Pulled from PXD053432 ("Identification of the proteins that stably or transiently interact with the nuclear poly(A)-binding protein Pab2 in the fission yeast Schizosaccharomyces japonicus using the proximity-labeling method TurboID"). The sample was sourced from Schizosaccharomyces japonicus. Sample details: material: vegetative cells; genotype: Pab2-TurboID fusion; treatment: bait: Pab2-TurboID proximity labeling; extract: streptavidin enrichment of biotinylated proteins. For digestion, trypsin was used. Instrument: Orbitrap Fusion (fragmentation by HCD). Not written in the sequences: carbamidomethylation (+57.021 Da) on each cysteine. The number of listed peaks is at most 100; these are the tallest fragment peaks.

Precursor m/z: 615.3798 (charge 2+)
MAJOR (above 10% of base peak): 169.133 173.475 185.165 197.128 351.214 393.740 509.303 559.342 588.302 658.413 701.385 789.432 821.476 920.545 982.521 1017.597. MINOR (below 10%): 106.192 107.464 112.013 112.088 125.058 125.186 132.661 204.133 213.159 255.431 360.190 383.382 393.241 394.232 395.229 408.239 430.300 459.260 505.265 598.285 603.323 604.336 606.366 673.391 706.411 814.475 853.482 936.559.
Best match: LVPVYVELIGK
Confidence: 0.99
Elemental formula: C60H100N12O15 | Calculated mass: 1228.7431 Da | Mass error: +1.6 ppm | Intensity explained: 63% | Bond coverage: 7 of 10 | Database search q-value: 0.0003 | Order not shown by the fragments: L1-V2, G10-K11
Fragment matches:
- int(VP-CO), 169.133
- a2, 185.165
- int(VP), 197.128
- y2, 204.133
- b2, 213.159
- int(PVY), 360.190
- y4, 430.300
- int(VPVY), 459.260
- int(YVEL), 505.265
- y9++, 509.303
- y5, 559.342
- int(PVYVE), 588.302
- p-H2O++, 606.366
- y6, 658.413
- int(PVYVEL), 701.385
- y7, 821.476
- y8, 920.545
- y9, 1017.597